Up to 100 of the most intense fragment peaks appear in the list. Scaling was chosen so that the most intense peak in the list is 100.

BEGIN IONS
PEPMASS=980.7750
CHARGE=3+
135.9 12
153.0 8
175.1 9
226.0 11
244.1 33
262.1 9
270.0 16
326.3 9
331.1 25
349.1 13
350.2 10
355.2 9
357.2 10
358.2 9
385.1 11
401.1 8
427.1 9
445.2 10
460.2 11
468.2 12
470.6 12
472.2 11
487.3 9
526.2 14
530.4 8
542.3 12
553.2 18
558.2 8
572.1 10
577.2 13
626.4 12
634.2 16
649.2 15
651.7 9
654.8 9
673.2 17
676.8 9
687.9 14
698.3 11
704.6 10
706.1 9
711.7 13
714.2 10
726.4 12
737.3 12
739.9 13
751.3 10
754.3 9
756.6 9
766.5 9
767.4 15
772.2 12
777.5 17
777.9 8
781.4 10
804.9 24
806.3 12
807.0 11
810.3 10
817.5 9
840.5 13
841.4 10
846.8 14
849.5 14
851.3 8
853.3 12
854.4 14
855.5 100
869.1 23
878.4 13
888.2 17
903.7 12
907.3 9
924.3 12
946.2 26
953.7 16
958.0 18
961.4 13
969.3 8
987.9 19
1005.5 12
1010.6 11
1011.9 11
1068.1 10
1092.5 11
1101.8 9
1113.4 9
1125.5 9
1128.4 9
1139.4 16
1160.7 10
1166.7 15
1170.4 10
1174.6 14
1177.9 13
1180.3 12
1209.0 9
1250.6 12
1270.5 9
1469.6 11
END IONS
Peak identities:
244.1 → y2
357.2 → y3
542.3 → y5
817.5 → y8
1005.5 → y10
1092.5 → y11
262.1 → b2
349.1 → b3
1128.4 → b9
1011.9 → b17++
331.1 → b3-H2O
754.3 → b6-NH3
135.9 → imm(Y)
Top hit: FNSFFQNQDSVEYQNSSTGM(+15.99)AANLPK, 90%
Chemical formula: C127H186N34O45S; Theoretical neutral mass: 2939.3032 Da; Mass error: -0.0 ppm; Protein match: DUF3153 domain-containing protein (Tery_1147, Q116R5); Observed mass: 2939.303 Da

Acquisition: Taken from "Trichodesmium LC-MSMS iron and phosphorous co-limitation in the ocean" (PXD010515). Source organism: Trichodesmium erythraeum IMS101. The sample was digested using trypsin. Instrument used: Orbitrap Fusion. Low-resolution MS/MS; allow 0.5 m/z on fragment masses.